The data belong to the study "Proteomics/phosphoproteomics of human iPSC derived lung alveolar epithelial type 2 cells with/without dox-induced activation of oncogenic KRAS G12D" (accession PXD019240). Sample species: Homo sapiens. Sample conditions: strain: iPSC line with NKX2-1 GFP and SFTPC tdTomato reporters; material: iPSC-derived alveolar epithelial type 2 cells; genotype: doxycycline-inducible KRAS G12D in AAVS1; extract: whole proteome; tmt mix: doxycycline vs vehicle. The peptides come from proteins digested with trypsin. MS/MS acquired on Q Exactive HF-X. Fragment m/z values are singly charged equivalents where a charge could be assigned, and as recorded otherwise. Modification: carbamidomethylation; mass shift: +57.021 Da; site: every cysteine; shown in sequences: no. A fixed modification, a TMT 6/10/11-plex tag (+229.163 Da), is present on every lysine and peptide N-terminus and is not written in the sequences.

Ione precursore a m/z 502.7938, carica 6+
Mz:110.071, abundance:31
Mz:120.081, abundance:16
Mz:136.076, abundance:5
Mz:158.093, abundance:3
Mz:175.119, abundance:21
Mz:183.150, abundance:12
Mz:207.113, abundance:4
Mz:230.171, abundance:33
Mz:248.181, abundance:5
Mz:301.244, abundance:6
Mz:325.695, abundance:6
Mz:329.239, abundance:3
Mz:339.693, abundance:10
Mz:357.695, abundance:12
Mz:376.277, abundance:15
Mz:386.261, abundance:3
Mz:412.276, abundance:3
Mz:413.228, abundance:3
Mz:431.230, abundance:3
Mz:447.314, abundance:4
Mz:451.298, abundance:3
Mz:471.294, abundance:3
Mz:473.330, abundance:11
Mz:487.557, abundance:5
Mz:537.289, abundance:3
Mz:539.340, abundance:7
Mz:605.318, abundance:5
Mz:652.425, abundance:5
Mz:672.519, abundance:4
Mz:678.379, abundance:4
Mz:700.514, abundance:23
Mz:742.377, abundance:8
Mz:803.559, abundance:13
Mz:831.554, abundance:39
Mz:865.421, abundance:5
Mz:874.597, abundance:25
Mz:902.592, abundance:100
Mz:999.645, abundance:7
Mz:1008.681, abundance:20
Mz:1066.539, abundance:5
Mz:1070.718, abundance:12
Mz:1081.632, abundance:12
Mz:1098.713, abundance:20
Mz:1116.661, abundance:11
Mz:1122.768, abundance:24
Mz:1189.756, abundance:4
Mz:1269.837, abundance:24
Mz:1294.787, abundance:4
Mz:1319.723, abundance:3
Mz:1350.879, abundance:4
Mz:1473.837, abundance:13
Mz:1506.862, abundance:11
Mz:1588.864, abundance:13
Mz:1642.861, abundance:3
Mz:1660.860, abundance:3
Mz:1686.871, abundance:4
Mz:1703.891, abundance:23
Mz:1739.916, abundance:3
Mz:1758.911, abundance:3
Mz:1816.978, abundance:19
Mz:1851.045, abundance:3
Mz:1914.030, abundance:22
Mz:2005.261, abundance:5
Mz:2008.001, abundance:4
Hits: {"LKMAPVPLDDSNRPASLTKDR": "99%"}
Modified residues: only the fixed ones; Elemental formula: C123[13C]12H230N33[15N]3O38S; Calculated monoisotopic mass: 3010.7206 Da; Precursor error: -0.5 ppm; Share of listed intensity explained: 55%; Cleavages seen: 11 of 20
Peak assignments: 158.093 = y1-NH3+; 175.119 = y1+; 230.171 = whole tag; 672.519 = a2+; 700.514 = b2+; 803.559 = a3+; 831.554 = b3+; 874.597 = a4+; 902.592 = b4+; 999.645 = b5+; 1070.718 = a6+; 1098.713 = b6+; 1116.661 = y8+; 1473.837 = y11+; 1588.864 = y12+; 1686.871 = y13-NH3+; 1703.891 = y13+; 1816.978 = y14+; 1914.030 = y15+